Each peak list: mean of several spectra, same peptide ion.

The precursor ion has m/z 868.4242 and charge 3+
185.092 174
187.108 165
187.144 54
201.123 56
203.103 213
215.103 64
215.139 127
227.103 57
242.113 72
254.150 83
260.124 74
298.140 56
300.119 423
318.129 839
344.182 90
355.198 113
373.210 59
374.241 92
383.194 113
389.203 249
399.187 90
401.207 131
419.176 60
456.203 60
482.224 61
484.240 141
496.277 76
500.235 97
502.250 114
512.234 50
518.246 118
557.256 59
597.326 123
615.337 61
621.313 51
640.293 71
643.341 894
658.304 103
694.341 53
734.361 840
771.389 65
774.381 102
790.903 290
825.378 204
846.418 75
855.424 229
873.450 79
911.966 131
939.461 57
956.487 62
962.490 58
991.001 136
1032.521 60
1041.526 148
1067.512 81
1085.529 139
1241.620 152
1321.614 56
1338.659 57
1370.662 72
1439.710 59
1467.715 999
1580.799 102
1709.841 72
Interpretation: TTDVTGT(cam)IELPEGVEMVMPGDNIK
How sure: 90%
Molecular formula: C110H183N27O41S2; Explained intensity: 37%; Bonds covered: 8 of 23
Peak labels: y6+ at 643.341, b3+ at 318.129, b3-H2O+ at 300.119, b2+ at 203.103, b2-H2O+ at 185.092, y20-NH3++ at 1085.529, int. T(cam)IE at 401.207, b5+ at 518.246, int. PEGV at 383.194, y7+ at 774.381, b5-H2O+ at 500.235, y3+ at 374.241, b4-H2O+ at 399.187, y8+ at 873.450, b8+ at 846.418, b6-H2O+ at 557.256, int. PEGVE at 512.234

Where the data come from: Sample origin: Escherichia coli. The spectra were recorded with HCD fragmentation.